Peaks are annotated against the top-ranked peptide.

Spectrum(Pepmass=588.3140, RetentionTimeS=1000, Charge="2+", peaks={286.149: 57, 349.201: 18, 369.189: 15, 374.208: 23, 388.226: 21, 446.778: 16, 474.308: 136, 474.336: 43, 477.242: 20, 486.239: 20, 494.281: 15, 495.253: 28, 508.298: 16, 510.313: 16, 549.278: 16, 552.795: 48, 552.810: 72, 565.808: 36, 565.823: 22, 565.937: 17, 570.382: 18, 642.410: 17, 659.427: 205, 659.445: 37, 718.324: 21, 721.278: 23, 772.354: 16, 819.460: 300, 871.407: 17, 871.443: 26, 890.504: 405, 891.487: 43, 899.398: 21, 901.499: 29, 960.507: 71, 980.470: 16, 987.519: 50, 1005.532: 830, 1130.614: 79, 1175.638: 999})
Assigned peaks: 474.308 = y4; 659.427 = y5 +K[+57.0215]; 819.460 = y6 +C[+57.0215]; 890.504 = y7 +A; 1005.532 = y8 +D; 552.795 = y9(2+) +V; 286.149 = b3 +AVD; 642.410 = y5-NH3; 987.519 = y8-H2O; 871.407 = b8-NH3; 1175.638 = precursor
Likeliest peptide: AVDAC[+57.0215]K[+57.0215]SVLR
Probability: 90%
Not ruled out: none found
PTMs: carbamidomethylation on C5 and carbamidomethylation on K6
Molecular formula: C48H86N16O16S
Theoretical neutral mass: 1174.6128 Da
Precursor error: +0.5 ppm
Bonds covered: 6 of 9
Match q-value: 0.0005
Residues the ladder does not order: S7-R10

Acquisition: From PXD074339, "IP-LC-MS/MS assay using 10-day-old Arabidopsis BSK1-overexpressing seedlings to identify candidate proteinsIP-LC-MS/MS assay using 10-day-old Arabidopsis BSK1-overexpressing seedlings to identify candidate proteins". The sample originates from Arabidopsis thaliana. Recorded for this sample: material: seedlings; time: 10 days; extract: anti-GFP immunoprecipitation. For digestion, trypsin was used. Precursors were fragmented using CID; instrument: timsTOF Pro.